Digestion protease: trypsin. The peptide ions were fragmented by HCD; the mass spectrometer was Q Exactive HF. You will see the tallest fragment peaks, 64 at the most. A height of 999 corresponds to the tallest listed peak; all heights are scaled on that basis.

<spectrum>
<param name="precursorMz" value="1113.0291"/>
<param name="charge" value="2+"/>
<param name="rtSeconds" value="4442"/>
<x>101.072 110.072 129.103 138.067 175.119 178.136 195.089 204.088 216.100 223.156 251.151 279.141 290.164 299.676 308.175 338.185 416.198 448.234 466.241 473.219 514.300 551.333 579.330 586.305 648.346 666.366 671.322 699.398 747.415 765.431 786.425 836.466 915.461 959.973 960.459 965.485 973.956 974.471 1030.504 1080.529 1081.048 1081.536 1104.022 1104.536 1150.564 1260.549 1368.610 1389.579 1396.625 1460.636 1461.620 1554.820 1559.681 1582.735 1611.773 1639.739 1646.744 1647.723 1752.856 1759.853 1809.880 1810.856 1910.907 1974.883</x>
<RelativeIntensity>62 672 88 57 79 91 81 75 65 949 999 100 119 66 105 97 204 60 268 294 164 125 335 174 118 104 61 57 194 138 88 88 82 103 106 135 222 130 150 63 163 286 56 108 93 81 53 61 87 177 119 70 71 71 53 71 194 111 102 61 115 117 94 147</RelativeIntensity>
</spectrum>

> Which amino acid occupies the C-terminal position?
That is methionine (M).

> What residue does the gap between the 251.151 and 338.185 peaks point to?
The gap equals 87.034 and corresponds to serine (S), which has a residue mass of 87.032.

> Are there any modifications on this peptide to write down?
Yes, it carries oxidation on M20.

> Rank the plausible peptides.
HISQISVAEDDDESLLGHLM(+15.99) [confident, 99%]

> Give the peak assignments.
279.141  y2
416.198  y3
473.219  y4
586.305  y5
699.398  y6
786.425  y7
915.461  y8
1030.504  y9
1260.549  y11
1389.579  y12
1460.636  y13
1559.681  y14
1646.744  y15
1974.883  y18
251.151  b2
338.185  b3
466.241  b4
579.330  b5
666.366  b6
765.431  b7
836.466  b8
1080.529  b10
1639.739  b15
1752.856  b16
1809.880  b17
973.956  b18^2
1396.625  y13-CH4SO
1582.735  y15-CH4SO
1910.907  y18-CH4SO
448.234  b4-H2O
648.346  b6-H2O
747.415  b7-H2O
223.156  a2
551.333  a5
1104.022  precursor-H2O^2
1104.536  precursor-NH3^2
195.089  internal GH
216.100  internal SQ
308.175  internal LGH
101.072  imm. Q
110.072  imm. H